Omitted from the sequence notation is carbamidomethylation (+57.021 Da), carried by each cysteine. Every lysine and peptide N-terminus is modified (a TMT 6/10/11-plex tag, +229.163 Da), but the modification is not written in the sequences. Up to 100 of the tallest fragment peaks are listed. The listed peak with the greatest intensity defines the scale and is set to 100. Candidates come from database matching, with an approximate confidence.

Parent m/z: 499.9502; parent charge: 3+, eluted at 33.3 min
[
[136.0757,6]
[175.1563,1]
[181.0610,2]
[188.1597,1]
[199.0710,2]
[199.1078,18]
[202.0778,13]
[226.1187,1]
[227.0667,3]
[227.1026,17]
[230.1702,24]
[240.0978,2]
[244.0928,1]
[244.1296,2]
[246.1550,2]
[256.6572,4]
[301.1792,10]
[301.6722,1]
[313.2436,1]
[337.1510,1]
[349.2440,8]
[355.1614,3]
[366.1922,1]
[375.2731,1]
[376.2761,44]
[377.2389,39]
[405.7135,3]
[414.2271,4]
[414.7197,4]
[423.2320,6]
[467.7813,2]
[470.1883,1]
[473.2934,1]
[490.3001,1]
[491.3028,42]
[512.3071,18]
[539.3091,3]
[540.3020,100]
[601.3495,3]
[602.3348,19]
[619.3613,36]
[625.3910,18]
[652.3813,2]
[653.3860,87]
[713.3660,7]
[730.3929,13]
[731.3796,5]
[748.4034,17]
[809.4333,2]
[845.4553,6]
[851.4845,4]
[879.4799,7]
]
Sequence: FYLPEQDK
Estimated probability: 0.99
Modifications: only the fixed ones | Calculated mass: 1496.8281 Da | Share of listed intensity explained: 91% | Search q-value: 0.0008 | Protein: Large ribosomal subunit protein bL28 (rpmB, A0A1Z3W4J5) | Residues: 38-45 | Observed mass: 1496.829 Da | Order not shown by the fragments: none
Assignments: 136.08 = imm. Y, 199.11 = int(PE-CO), 227.10 = int(PE), 230.17 = intact tag, 244.09 = int(QD), 246.16 = y2^2, 301.18 = y3-H2O^2, 301.67 = y3-NH3^2, 337.15 = int(PEQ-H2O), 349.24 = a1, 355.16 = int(PEQ), 366.19 = y4-NH3^2, 376.28 = y1, 377.24 = b1, 414.23 = y5-H2O^2, 414.72 = y5-NH3^2, 423.23 = y5^2, 470.19 = int(PEQD), 473.29 = y2-H2O, 491.30 = y2, 512.31 = a2, 540.30 = b2, 601.35 = y3-H2O, 602.33 = y3-NH3, 619.36 = y3, 625.39 = a3, 653.39 = b3, 730.39 = y4-H2O, 731.38 = y4-NH3, 748.40 = y4, 845.46 = y5, 851.48 = a5, 879.48 = b5

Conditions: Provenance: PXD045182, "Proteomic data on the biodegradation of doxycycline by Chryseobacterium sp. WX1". The sample derives from Chryseobacterium sp. P567. Conditions of this sample: strain: WX1; material: cells; time: 24 h; medium: doxycycline degradation medium. The digest was prepared with trypsin. Instrument and fragmentation method: Orbitrap Exploris 480, HCD.